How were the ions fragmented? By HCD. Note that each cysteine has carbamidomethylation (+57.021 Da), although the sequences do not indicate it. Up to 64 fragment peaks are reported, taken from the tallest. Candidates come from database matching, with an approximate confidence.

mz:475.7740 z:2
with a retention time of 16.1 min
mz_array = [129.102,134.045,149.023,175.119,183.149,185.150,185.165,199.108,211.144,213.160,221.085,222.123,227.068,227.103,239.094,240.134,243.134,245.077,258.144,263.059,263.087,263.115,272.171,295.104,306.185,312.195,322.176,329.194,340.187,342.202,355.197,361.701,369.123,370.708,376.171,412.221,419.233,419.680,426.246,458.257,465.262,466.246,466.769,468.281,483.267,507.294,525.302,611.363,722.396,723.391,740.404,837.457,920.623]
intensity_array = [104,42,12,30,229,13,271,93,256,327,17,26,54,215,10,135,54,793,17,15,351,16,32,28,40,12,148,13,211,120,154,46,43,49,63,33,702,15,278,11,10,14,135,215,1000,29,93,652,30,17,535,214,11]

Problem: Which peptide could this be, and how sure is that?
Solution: LPEKGPGPR (prob. 0.99)

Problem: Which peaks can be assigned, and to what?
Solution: 175.119 -> y1; 183.149 -> a2; 199.108 -> int PE-28; 211.144 -> b2; 227.103 -> int PE; 240.134 -> int EK-18; 258.144 -> int EK; 272.171 -> y2; 306.185 -> y6^2+; 312.195 -> a3; 322.176 -> b3-18; 329.194 -> y3; 340.187 -> b3; 355.197 -> int PEK; 361.701 -> y7-18^2+; 370.708 -> y7^2+; 412.221 -> int PEKG; 419.233 -> y8^2+; 426.246 -> y4; 466.246 -> y5-17; 466.769 -> prec-18^2+; 468.281 -> b4; 483.267 -> y5; 507.294 -> b5-18; 525.302 -> b5; 611.363 -> y6; 722.396 -> y7-18; 740.404 -> y7; 837.457 -> y8